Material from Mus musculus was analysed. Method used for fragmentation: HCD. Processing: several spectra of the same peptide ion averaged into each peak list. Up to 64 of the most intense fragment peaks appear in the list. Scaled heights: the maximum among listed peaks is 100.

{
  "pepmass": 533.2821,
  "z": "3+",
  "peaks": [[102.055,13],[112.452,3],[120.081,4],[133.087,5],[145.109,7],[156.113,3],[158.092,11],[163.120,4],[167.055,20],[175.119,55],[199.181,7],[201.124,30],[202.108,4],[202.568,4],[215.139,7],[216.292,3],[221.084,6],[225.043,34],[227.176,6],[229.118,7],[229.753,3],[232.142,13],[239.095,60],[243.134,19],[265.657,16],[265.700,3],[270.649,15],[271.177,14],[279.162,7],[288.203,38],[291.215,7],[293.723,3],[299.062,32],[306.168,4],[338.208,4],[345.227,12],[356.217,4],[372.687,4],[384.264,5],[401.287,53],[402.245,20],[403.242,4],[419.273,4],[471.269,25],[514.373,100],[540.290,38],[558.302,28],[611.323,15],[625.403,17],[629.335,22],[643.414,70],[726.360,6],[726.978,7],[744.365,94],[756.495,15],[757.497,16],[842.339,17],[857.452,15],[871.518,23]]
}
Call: [iTRAQ4plex]-SLGS[Phospho]SADLELLLR (favoured, 70%); [iTRAQ4plex]-SLGSS[Phospho]ADLELLLR (outside chance, 30%)
Same sequence; the site is what is uncertain.
Protein: Solute carrier family 35 member C2 (Slc35c2, Q8VCX2); Protein positions: 332-344; Protein's organism: Mus musculus
Assignments, taking the likeliest candidate:
  175.119 y1
  288.203 y2
  401.287 y3
  514.373 y4
  643.414 y5
  756.495 y6
  871.518 y7
  232.142 b1
  345.227 b2
  402.245 b3
  842.339 b7
  158.092 y1-NH3
  271.177 y2-NH3
  384.264 y3-NH3
  625.403 y5-H2O
  471.269 b4-H3PO4
  558.302 b5-H3PO4
  629.335 b6-H3PO4
  744.365 b7-H3PO4
  857.452 b8-H3PO4
  199.181 LL-CO internal
  201.124 DL-CO internal
  215.139 LE-CO internal
  227.176 LL internal
  229.118 DL internal
  243.134 LE internal
  338.208 LEL-H2O internal
  356.217 LEL internal
  102.055 E immonium
  145.109 intact tag
  403.242 b3 iso1